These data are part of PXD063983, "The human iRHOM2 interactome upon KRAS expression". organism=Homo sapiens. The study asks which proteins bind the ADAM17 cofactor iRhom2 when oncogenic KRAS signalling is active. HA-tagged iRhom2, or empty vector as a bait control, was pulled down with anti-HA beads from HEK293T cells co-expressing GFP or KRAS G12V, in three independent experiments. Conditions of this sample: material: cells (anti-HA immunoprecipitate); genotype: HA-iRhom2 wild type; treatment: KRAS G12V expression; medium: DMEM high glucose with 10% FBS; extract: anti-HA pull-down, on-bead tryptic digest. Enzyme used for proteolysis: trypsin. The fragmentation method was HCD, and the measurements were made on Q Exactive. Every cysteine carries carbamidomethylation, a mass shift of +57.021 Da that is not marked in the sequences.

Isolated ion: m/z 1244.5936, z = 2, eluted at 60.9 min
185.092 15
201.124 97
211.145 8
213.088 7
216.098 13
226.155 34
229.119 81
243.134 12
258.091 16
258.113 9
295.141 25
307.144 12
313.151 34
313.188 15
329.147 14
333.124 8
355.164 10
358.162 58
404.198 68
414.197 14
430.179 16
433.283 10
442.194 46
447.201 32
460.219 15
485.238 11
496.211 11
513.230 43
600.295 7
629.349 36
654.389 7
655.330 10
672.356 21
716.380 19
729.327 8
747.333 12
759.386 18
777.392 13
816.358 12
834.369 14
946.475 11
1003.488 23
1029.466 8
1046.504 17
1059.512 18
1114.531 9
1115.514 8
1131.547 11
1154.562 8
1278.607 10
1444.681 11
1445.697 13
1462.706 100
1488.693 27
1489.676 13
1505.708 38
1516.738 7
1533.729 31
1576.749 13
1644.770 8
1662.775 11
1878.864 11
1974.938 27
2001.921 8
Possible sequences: no peptide assigned